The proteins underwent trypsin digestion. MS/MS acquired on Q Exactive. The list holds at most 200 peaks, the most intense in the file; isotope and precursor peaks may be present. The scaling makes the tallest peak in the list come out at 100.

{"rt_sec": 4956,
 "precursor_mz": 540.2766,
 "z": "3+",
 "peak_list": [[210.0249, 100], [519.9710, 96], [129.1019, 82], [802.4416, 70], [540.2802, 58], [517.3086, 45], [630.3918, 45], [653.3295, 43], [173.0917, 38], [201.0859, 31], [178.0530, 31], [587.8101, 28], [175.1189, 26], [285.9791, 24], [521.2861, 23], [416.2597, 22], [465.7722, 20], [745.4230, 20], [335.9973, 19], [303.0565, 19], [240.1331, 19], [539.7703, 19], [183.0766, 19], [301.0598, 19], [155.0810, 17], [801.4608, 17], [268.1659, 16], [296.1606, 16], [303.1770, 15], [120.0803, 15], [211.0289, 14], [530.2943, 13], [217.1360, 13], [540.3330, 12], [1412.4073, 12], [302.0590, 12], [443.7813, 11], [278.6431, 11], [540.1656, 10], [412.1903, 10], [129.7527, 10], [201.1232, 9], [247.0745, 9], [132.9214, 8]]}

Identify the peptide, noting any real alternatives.
EAIMDEKGN(deam)LTLQR
Match probability: 0.99
Other possibilities: none

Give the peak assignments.
173.0917 [a_2], 175.1189 [y_1], 183.0766 [b_2-H2O], 201.0859 [b_2], 247.0745 [int MD], 296.1606 [b_3-H2O], 303.1770 [y_2], 416.2597 [y_3], 465.7722 [y_8 2+], 517.3086 [y_4], 521.2861 [y_9-H2O 2+], 530.2943 [y_9 2+], 587.8101 [y_10 2+], 630.3918 [y_5], 653.3295 [y_11 2+], 745.4230 [y_6], 802.4416 [y_7]

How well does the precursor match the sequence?
Error in ppm: +2.9 (calculated m/z 540.2750).

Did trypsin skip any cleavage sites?
1 missed, following K7.

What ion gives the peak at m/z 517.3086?
You are looking at y_4 at m/z 517.3086, which corresponds to the last 4 residues (TLQR), charge 1+.